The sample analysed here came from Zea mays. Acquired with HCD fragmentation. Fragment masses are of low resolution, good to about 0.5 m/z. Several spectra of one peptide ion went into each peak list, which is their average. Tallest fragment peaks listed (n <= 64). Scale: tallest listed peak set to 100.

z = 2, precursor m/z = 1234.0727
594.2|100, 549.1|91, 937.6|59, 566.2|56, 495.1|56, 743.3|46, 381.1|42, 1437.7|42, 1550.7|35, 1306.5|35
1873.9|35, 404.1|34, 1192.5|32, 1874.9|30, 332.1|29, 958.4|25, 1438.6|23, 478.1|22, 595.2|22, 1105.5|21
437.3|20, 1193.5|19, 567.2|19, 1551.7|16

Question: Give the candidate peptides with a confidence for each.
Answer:
1. YGC(+57.02)NVPLLLMNSFNTHDDTQK (99%)

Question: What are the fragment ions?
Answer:
y6	743.3
y8	958.4
y9	1105.5
y10	1192.5
y11	1306.5
y12	1437.7
y13	1550.7
y16	1873.9
y16^2+	937.6
b3	381.1
b4	495.1
b5	594.2
b4-NH3	478.1
a5	566.2
b5 13C	595.2
y10 13C	1193.5
y12 13C	1438.6
y13 13C	1551.7
y16 13C	1874.9